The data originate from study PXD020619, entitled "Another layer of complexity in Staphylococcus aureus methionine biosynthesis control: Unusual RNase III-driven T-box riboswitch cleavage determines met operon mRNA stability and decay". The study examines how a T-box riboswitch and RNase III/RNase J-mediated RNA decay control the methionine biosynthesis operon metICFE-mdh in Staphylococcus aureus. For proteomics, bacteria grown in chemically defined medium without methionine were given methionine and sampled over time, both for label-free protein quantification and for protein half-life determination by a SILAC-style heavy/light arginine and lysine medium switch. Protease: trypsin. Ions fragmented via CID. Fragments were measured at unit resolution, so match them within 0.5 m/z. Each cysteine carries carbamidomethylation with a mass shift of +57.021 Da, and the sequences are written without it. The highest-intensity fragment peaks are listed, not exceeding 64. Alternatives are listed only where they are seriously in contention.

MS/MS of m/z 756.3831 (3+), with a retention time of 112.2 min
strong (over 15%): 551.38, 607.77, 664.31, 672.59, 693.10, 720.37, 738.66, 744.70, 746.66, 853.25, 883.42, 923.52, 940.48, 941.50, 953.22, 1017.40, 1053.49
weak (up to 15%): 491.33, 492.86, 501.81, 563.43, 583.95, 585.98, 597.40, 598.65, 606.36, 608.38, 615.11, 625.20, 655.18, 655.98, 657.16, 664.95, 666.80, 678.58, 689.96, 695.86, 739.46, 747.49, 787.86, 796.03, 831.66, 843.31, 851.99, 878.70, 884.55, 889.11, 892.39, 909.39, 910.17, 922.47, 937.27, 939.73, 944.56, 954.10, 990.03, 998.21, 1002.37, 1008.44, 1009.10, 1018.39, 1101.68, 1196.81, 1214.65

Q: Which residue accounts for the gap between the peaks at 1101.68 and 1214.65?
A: For a gap of 112.97, the match is leucine or isoleucine (L/I), with residue mass 113.08.

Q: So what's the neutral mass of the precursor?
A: 2266.127 Da, calculated as (m/z − 1.00728) × 3.

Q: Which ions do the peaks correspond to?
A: 491.33 -> y4, 606.36 -> y5 +D, 720.37 -> y6 +N, 883.42 -> y7 +Y, 940.48 -> y8 +G, 1053.49 -> y9 +L, 583.95 -> y10²⁺ +L, 501.81 -> b9²⁺, 1101.68 -> b10 +V, 551.38 -> b10²⁺, 1214.65 -> b11 +L, 607.77 -> b11²⁺, 664.31 -> b12²⁺ +L, 693.10 -> b13²⁺ +G, 831.66 -> b15²⁺ +YN, 889.11 -> b16²⁺ +D, 939.73 -> b17²⁺ +T, 990.03 -> b18²⁺ +T, 922.47 -> y8-H2O, 923.52 -> y8-NH3, 884.55 -> y7+i, 941.50 -> y8+i

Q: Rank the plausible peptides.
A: EIKDNPAAYVLLGYNDTTNR, 99%

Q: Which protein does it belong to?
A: Pyridoxamine 5'-phosphate oxidase N-terminal domain-containing protein (NWMN_2282, A0A0H3KET0), residues 57 to 76.

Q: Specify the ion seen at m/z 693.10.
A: That peak, m/z 693.10, is b13²⁺: the first 13 residues (EIKDNPAAYVLLG), charge 2+.

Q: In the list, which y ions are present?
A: y4, y5, y6, y7, y8, y9 and y10.